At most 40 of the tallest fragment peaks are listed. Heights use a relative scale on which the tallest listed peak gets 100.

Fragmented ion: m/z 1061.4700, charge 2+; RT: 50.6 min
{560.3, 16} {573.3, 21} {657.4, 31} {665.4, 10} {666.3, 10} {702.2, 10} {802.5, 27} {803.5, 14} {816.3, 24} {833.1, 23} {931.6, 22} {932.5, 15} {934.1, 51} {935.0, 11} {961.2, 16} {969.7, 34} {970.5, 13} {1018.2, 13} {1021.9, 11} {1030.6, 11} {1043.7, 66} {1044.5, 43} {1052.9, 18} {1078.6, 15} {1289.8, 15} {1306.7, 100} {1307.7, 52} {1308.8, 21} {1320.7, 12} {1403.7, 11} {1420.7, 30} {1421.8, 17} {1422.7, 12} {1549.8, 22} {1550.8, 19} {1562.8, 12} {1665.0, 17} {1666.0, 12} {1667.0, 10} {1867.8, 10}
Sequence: SPASDDENPMFELENGNKK (secure, 99%)
Monoisotopic mass: 2120.9321 Da
Precursor error: -3.1 ppm
Explained intensity: 66%
Bonds covered: 11 of 18
Protein: (R)-2-hydroxy-4-methylpentanoate CoA-transferase (hadA, Q5U921)
Position in protein: 51-69
Order not shown by the fragments: S4-D5, P9-M10, L13-E14, N15-K19
Fragment assignments: 560.3 [y5], 573.3 [b6], 702.2 [b7 or y12-H2O^2+], 802.5 [y7], 803.5 [y7 isotope], 816.3 [b8], 833.1 [y14^2+], 931.6 [y8], 932.5 [y8 isotope], 934.1 [y16^2+], 969.7 [y17^2+], 1018.2 [y18^2+], 1078.6 [y9], 1306.7 [y11], 1307.7 [y11 isotope], 1320.7 [b12], 1403.7 [y12-NH3], 1420.7 [y12], 1421.8 [y12 isotope], 1549.8 [y13], 1550.8 [y13 isotope], 1562.8 [b14], 1665.0 [y14], 1666.0 [y14 isotope]

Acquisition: The sample was taken from Clostridioides difficile 630. The sample: strain: 630Δerm; material: cells; extract: cytosolic protein fraction; medium: brain heart infusion (BHI) complex medium; time: late exponential phase; internal standard: 15N-labelled cells grown on 15N-CDCM. Cleavage enzyme: trypsin. Run on LTQ Orbitrap Velos, fragmented with CID. MS2 resolution: low (0.5 m/z tolerance).